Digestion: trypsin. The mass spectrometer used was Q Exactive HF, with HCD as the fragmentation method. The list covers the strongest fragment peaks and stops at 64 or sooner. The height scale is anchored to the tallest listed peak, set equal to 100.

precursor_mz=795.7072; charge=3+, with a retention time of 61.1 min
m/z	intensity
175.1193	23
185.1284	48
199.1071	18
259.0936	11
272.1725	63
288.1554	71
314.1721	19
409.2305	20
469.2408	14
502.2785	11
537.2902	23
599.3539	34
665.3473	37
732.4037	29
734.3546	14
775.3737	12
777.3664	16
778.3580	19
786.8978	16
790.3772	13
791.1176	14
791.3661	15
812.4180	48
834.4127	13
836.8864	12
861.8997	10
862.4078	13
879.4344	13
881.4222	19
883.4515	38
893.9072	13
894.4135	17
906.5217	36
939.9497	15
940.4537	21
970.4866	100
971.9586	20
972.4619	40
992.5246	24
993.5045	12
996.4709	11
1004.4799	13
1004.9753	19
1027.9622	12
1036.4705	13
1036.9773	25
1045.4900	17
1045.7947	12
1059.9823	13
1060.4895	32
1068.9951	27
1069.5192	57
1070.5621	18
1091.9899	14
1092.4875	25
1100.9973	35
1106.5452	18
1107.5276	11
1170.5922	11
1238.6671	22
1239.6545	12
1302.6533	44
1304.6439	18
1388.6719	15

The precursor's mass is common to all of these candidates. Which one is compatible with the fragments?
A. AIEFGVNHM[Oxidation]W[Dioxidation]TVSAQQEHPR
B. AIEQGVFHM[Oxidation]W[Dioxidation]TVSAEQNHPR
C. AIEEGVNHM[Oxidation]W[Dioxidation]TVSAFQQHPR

Answer: C (AIEEGVNHM[Oxidation]W[Dioxidation]TVSAFQQHPR). Matched b and y fragment ions: 7 for A, 9 for B and 17 for C.

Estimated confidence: 90%
What each peak is: 175.1193 y1 | 185.1284 b2 | 259.0936 int. EE | 272.1725 y2 | 288.1554 int. TVS | 314.1721 b3 | 409.2305 y3 | 537.2902 y4 | 665.3473 y5 | 812.4180 y6 | 836.8864 y13++ | 883.4515 y7 | 893.9072 y14++ | 894.4135 y14++ iso1 | 939.9497 y16-CH4SO++ | 940.4537 y16-CH4SO++ iso1 | 970.4866 y8 | 971.9586 y16++ | 972.4619 y16++ iso1 | 1004.4799 y17-CH4SO++ | 1004.9753 y17-CH4SO++ iso1 | 1027.9622 y17-NH3++ | 1036.4705 y17++ | 1036.9773 y17++ iso1 | 1068.9951 y18-CH4SO++ | 1091.9899 y18-H2O++ | 1092.4875 y18-NH3++ | 1100.9973 y18++ | 1170.5922 y10 | 1388.6719 y11